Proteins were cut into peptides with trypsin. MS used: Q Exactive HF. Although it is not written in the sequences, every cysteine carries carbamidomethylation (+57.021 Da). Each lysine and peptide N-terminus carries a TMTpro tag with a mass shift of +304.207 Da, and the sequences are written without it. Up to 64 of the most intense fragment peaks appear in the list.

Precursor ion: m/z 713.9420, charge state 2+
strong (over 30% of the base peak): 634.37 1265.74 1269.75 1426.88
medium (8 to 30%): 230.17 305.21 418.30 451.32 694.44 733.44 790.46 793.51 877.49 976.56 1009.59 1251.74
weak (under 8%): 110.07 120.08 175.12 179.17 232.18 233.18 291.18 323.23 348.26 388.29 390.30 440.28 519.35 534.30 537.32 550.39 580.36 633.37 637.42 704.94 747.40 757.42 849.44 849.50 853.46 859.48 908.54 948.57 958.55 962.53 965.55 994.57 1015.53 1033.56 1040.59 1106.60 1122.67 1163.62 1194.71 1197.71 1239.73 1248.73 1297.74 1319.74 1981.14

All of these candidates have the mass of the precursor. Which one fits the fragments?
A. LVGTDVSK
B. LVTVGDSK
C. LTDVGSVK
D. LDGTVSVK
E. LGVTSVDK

Choice C (LTDVGSVK). The number of matched b and y ions is 6 for A, 4 for B, 14 for C, 8 for D and 4 for E.

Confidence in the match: very high, 99%
Explained peaks: whole tag 305.21; a1 390.30; b1 418.30; y1 451.32; b2 519.35; y2 550.39; b3 634.37; y3 637.42; y4 694.44; p-H2O^2 704.94; b4 733.44; b5 790.46; y5 793.51; a6 849.50; b6-H2O 859.48; b6 877.49; y6 908.54; a7 948.57; b7-H2O 958.55; b7 976.56; y7 1009.59; p 1426.88